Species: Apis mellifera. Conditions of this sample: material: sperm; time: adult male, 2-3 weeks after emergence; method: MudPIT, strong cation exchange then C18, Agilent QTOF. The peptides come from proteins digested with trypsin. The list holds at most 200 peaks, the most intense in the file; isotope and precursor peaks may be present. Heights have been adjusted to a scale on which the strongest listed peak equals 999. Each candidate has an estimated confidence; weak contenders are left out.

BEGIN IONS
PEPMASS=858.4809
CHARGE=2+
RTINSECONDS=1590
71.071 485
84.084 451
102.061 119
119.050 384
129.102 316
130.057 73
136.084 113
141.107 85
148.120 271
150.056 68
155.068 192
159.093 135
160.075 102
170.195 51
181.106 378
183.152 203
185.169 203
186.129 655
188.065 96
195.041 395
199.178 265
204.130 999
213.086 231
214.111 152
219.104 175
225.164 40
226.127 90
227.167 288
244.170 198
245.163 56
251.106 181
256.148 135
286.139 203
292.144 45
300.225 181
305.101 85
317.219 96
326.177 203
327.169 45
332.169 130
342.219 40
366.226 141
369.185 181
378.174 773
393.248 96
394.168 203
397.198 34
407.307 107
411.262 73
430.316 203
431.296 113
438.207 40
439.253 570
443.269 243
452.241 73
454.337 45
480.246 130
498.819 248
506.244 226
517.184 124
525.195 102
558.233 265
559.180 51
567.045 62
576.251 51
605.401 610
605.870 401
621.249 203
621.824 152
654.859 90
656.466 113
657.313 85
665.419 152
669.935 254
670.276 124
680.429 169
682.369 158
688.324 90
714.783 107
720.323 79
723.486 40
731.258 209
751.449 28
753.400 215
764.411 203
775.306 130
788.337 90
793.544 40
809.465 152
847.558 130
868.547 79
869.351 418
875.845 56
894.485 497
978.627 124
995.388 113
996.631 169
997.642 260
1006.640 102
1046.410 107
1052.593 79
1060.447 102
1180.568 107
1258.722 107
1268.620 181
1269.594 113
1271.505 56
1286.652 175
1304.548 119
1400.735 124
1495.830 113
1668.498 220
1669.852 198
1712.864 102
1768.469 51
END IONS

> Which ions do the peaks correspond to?
129.102 y1-H2O, 204.130 y2, 317.219 y3, 378.174 b3, 430.316 y4, 439.253 internal PDIL, 498.819 y9++, 605.401 y11++, 621.249 b5, 656.466 y6, 665.419 internal PDILLL, 720.323 b6, 751.449 y13++, 868.547 y8, 978.627 y9-H2O, 996.631 y9, 1268.620 b11-H2O, 1269.594 b11-NH3, 1286.652 b11, 1495.830 b13-NH3

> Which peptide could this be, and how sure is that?
VDYENVKPDILLLGK - 0.99

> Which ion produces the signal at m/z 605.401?
The ion observed at m/z 605.401 is y11++. It represents the last 11 residues (NVKPDILLLGK), charge 2+.

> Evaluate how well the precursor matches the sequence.
Since the calculated m/z is 858.4825, the error works out to -1.9 ppm.

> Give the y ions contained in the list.
y2, y3, y4, y6, y8, y9, y11 and y13.